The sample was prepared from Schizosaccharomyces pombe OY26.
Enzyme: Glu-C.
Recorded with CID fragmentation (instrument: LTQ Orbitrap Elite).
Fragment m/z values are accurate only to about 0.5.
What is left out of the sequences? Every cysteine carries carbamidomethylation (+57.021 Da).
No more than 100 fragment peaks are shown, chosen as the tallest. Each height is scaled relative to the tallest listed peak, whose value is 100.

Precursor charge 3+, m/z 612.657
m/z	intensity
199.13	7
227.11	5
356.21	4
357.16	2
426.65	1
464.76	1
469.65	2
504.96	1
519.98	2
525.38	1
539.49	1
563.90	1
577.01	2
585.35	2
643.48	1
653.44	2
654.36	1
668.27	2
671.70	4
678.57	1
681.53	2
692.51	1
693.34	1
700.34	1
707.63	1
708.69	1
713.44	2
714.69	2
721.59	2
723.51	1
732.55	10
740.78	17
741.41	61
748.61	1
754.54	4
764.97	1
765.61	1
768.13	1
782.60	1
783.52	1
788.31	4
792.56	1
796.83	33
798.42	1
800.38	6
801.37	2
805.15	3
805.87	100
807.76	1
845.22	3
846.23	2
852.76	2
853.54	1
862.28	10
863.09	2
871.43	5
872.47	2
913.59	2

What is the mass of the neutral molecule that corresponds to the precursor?
1834.949 Da, the result of (m/z minus 1.00728) times 3.

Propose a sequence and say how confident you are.
IIEPSLKALASKYNCE [near certain]

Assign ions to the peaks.
y14 2+ 805.87, y14-H2O 2+ or y14-NH3 2+ 796.83, y13 2+ 740.78, y15 2+ 862.28, a2 199.13, y6 800.38, b2 227.11, y7 871.43, b3 356.21, b15 2+ 845.22, y5 713.44, y6 M+1 801.37, y7 M+1 872.47

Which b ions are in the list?
b2, b3 and b15.

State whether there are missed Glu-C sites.
Missed cleavages: none.

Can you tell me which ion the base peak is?
m/z 805.87 is y14 2+: the last 14 residues (EPSLKALASKYNCE), charge 2+.